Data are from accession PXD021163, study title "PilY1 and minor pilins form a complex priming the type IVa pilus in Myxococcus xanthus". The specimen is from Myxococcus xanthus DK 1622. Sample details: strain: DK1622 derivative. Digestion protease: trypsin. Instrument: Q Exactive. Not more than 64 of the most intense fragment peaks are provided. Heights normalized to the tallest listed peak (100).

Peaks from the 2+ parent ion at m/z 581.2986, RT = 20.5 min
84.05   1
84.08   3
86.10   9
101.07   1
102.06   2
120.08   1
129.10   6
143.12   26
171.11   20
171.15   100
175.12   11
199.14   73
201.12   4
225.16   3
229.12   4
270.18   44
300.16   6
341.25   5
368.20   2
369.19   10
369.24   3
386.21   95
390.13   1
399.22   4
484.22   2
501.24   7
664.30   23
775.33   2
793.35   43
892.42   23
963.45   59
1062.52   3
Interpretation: VVAVEYDPNR
Probability correct: 99%
Protein: Large ribosomal subunit protein uL2 (rplB, Q1D772); Protein's organism: Myxococcus xanthus; Order not fixed by the main ion series: P8-N9
Ion assignments: 84.05 imm. E-H2O, 102.06 imm. E, 143.12 int VA-CO, 171.11 int VA, 171.15 a(2), 175.12 y(1), 199.14 b(2), 201.12 int VE-CO, 229.12 int VE, 270.18 b(3), 300.16 int AVE, 368.20 y(3)-H2O, 369.19 y(3)-NH3, 386.21 y(3), 399.22 int VAVE, 484.22 y(4)-NH3, 501.24 y(4), 664.30 y(5), 775.33 y(6)-H2O, 793.35 y(6), 892.42 y(7), 963.45 y(8), 1062.52 y(9)